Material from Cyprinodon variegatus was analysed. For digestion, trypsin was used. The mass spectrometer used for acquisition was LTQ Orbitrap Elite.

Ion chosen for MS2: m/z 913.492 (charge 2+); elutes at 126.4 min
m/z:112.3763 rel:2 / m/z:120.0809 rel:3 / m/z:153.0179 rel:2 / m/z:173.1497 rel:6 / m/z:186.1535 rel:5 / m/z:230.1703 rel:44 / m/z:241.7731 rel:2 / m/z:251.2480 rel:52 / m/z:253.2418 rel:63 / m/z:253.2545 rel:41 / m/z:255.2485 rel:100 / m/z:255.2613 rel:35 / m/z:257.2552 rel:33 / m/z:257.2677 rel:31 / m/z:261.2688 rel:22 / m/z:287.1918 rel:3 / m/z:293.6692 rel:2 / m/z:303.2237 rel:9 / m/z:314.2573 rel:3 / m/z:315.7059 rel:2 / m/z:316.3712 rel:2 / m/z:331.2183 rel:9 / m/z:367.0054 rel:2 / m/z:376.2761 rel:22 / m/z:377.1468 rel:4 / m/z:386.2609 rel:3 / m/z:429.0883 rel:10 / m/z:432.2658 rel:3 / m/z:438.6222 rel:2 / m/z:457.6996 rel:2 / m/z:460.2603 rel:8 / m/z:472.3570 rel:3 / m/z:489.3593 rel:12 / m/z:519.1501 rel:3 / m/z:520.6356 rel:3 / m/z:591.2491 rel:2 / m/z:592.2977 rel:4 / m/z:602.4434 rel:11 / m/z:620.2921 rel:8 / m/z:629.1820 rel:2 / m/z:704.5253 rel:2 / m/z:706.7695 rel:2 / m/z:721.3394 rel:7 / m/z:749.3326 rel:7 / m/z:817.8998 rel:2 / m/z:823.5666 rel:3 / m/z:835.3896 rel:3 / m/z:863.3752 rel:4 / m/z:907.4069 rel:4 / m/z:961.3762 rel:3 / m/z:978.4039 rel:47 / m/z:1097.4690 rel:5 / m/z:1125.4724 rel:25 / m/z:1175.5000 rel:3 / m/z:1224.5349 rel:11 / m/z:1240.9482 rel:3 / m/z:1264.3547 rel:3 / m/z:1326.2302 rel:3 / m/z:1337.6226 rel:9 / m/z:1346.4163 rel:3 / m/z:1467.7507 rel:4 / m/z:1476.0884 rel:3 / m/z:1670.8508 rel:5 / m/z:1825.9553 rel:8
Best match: (tmt)-TEC(cam)ENDFVLIK(tmt) (confidence 0.99)
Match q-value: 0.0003
Observed mass: 1824.969 Da
Residues the ladder does not order: none
Peaks accounted for: {"376.28": "y1", "489.36": "y2", "602.44": "y3", "331.22": "b1", "460.26": "b2", "620.29": "b3", "749.33": "b4", "863.38": "b5", "978.40": "b6", "1125.47": "b7", "1224.53": "b8", "1337.62": "b9", "961.38": "b6-NH3", "303.22": "a1", "432.27": "a2", "592.30": "a3", "721.34": "a4", "1097.47": "a7", "377.15": "NDF internal", "519.15": "C(cam)END internal", "120.08": "immonium F", "230.17": "whole tag"}